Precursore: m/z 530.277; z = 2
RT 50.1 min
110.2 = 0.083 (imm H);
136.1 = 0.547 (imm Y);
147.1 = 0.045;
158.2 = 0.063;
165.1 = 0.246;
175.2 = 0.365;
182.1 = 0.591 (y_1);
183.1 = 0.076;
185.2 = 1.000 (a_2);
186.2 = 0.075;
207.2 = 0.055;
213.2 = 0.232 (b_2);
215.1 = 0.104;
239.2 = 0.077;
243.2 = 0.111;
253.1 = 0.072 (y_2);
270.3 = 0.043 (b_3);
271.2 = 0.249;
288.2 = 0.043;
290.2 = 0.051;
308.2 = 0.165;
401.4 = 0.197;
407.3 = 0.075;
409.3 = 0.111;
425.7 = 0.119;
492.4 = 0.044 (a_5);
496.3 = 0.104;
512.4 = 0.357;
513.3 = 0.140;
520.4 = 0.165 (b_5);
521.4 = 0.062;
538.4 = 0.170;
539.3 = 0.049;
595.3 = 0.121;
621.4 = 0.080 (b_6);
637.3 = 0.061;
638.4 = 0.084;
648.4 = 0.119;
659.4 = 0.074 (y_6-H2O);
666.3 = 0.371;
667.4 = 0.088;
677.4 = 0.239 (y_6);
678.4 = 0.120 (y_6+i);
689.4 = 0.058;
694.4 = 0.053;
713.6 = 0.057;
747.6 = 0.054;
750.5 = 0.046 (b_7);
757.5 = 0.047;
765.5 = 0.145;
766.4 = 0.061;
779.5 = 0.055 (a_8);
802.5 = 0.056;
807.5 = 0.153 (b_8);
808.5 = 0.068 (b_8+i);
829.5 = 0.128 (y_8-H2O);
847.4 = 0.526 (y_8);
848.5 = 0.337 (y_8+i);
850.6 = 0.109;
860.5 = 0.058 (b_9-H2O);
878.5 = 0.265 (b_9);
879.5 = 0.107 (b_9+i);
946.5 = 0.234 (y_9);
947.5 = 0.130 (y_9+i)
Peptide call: IVGIHTEGAY [very high]
PTMs: none
Elemental formula: C48H74N12O15
Theoretical neutral mass: 1058.5397 Da
Peptide ends: one end was not made by the enzyme

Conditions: Digestion protease: trypsin. The mass spectrometer used was Orbitrap Fusion, with HCD as the fragmentation method. Fragments were measured at unit resolution, so match them within 0.5 m/z.